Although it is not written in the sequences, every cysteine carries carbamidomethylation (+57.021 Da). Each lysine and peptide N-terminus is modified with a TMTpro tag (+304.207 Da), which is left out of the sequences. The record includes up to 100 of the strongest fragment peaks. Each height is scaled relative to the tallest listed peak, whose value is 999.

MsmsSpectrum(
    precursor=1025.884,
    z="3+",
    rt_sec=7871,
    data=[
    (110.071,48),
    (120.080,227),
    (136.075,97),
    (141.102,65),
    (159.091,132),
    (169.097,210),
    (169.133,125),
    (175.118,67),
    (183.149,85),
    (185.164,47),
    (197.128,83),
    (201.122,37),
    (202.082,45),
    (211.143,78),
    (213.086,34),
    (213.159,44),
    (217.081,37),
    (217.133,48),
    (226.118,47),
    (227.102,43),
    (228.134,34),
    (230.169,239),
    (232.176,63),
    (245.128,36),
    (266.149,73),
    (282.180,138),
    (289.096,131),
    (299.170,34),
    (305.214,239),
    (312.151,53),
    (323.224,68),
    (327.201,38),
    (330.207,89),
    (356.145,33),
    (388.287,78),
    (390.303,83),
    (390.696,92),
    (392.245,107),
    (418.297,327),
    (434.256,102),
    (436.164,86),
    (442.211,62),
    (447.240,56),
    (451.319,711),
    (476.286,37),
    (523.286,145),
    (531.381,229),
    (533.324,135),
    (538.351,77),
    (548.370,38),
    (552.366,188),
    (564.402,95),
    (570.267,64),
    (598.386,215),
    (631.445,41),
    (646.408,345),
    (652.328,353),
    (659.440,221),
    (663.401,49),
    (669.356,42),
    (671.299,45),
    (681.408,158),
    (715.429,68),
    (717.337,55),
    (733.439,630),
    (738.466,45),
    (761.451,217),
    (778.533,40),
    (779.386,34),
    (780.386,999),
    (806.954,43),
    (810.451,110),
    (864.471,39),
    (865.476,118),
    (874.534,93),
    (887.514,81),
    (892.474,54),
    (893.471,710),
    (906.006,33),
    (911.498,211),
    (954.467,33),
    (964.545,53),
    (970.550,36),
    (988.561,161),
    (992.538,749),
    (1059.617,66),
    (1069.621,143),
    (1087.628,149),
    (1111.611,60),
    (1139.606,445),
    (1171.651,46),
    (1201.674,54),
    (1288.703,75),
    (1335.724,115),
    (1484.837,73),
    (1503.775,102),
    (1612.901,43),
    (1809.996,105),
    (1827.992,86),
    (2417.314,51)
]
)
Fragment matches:
| m/z | ion |
|---|---|
| 451.319 | y1 |
| 552.366 | y2 |
| 681.408 | y3 |
| 810.451 | y4 |
| 911.498 | y5 |
| 1171.651 | y7 |
| 392.245 | b1 |
| 523.286 | b2 |
| 652.328 | b3 |
| 780.386 | b4 |
| 893.471 | b5 |
| 992.538 | b6 |
| 1139.606 | b7 |
| 1335.724 | b9 |
| 663.401 | y3-H2O |
| 865.476 | a5 |
| 964.545 | a6 |
| 1111.611 | a7 |
| 141.102 | PA-CO internal |
| 169.097 | PA internal |
| 169.133 | PV-CO internal |
| 185.164 | IV-CO internal |
| 197.128 | PV internal |
| 213.159 | IV internal |
| 217.133 | FP-CO internal |
| 245.128 | FP internal |
| 282.180 | PAI internal |
| 289.096 | CQ internal |
| 436.164 | CQF internal |
| 442.211 | PAIC internal |
| 570.267 | PAICQ internal |
| 717.337 | PAICQF internal |
| 120.080 | Imm-F |
| 305.214 | whole tag |
Rank 1: SMEQIVFPVPAICQFLTEETK - 0.99
Molecular formula: C127[13C]14H225N27[15N]4O40S2; Share of listed intensity explained: 53%; Bonds covered: 14 of 20; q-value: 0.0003; Species: Mus musculus; Precursor neutral mass: 3074.630 Da; Order not fixed by the main ion series: P8-V9, P10-Q14, F15-L16

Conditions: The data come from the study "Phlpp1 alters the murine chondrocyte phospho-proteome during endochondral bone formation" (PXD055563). The specimen is from Mus musculus. The sample: material: chondrocytes; extract: total protein (unenriched); fraction: 01. Protease: trypsin. Mass spectrometer: Orbitrap Fusion Lumos.